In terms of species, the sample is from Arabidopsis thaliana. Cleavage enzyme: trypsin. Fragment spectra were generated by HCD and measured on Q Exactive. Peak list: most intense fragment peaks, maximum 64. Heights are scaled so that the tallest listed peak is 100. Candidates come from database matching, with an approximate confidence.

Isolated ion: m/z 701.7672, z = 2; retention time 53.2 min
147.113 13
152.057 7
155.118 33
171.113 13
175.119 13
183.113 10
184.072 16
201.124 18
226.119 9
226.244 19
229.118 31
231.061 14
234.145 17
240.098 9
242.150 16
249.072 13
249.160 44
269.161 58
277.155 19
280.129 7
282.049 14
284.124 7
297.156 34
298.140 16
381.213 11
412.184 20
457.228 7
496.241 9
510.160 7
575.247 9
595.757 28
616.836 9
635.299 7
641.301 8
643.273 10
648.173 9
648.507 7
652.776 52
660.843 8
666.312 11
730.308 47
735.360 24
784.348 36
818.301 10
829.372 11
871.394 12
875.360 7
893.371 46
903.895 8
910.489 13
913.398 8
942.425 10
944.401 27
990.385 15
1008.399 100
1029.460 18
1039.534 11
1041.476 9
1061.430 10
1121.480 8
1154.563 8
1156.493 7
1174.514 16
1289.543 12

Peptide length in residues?
12 residues.

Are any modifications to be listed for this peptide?
Yes. Modification(s): phosphorylation on S3 and oxidation on M8.

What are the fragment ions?
y1 +K	147.113
y2 +S	234.145
y3 +F	381.213
y4 +D	496.241
y5 +M[Oxidation]	643.273
y6 +S	730.308
y7 +Y	893.371
y8 +D	1008.399
y9 +I	1121.480
b3 +GGS[Phospho]	282.049
b5 +ID	510.160
y6-CH4SO	666.312
y7-CH4SO	829.372
y7-H2O	875.360
y8-CH4SO	944.401
y8-H2O	990.385
y10-H3PO4 2+	595.757
b3-H3PO4	184.072
b4-H3PO4	297.156
b5-H3PO4	412.184
b6-H3PO4	575.247
precursor-H3PO4 2+	652.776
internal ID-CO	201.124
internal ID	229.118

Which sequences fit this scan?
1. GGS[Phospho]IDYSM[Oxidation]DFSK (confidence 99%)

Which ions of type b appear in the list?
b3 and b5.

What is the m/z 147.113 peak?
The peak at m/z 147.113 belongs to y1, i.e. the last residue (K), charge 1+.